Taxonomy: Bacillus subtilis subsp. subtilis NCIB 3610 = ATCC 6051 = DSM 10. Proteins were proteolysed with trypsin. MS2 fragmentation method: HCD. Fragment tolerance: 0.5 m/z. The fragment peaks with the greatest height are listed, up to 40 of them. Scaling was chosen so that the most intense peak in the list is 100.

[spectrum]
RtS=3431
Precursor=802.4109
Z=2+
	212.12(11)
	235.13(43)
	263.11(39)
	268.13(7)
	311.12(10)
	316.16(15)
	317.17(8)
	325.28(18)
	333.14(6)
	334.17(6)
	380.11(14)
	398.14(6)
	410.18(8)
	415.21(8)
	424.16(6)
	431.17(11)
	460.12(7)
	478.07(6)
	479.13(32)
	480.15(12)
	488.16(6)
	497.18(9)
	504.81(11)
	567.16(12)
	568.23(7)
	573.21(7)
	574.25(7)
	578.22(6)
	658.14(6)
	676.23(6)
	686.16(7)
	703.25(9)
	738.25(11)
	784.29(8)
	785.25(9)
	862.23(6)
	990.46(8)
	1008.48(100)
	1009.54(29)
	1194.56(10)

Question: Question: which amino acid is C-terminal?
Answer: Lysine (K)

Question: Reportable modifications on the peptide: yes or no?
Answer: None to report.

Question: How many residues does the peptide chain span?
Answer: 14 residues in total.

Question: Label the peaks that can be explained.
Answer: 333.14 -> y2 +WK; 567.16 -> y4 +SF; 1008.48 -> y9; 504.81 -> y9++; 1194.56 -> y11 +SV; 263.11 -> b2 +VY; 410.18 -> b3 +F; 497.18 -> b4 +S; 316.16 -> y2-NH3; 990.46 -> y9-H2O; 479.13 -> b4-H2O; 578.22 -> b5-H2O; 235.13 -> a2; 1009.54 -> y9 13C

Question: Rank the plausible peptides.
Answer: VYFSVPSGSLSFWK 0.99

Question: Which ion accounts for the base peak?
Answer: What appears at m/z 1008.48 is y9, namely the last 9 residues (PSGSLSFWK), charge 1+.

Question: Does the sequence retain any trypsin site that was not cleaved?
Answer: None were missed.